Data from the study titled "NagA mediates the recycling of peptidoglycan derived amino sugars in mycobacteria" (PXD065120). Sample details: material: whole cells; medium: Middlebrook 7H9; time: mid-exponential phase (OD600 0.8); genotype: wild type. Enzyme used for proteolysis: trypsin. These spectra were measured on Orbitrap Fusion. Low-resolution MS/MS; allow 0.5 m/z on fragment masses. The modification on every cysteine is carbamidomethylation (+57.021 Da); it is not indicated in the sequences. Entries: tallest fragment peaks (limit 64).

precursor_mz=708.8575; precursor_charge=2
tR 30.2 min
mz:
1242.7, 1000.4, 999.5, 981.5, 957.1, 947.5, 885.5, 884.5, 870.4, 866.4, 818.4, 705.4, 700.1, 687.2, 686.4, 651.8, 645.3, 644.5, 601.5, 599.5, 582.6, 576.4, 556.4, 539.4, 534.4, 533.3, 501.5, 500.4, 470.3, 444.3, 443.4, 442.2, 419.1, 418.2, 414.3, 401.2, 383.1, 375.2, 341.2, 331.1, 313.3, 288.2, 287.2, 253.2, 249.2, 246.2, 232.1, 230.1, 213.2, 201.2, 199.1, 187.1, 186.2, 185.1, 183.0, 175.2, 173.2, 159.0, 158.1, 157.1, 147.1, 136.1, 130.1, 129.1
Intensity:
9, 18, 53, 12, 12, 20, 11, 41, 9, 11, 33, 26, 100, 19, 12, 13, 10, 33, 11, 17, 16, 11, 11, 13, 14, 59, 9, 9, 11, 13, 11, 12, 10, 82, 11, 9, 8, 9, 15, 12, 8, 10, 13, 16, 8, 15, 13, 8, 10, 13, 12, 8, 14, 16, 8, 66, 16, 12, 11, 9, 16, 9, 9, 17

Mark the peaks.
175.2,y1 +R
246.2,y2 +A
418.2,y4 +AT
533.3,y5 +D
705.4,y7 +GD
818.4,y8 +L
947.5,y9 +E
644.5,y12^2 +ALR
201.2,b2 +EA
470.3,b4 +LR
599.5,b5 +E
884.5,b8 +LGD
999.5,b9 +D
1242.7,b12 +ATA
157.1,y1-18
158.1,y1-17
866.4,b8-18
981.5,b9-18
173.2,a2
700.1,precursor-18^2
419.1,y4+i
534.4,y5+i
885.5,b8+i
1000.4,b9+i

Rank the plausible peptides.
EALRELGDDATAR
Match probability: 0.99

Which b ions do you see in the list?
b2, b4, b5, b8, b9 and b12.

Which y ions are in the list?
y1, y2, y4, y5, y7, y8, y9 and y12.

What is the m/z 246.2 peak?
You are looking at y2 at m/z 246.2, which corresponds to the last 2 residues (AR), charge 1+.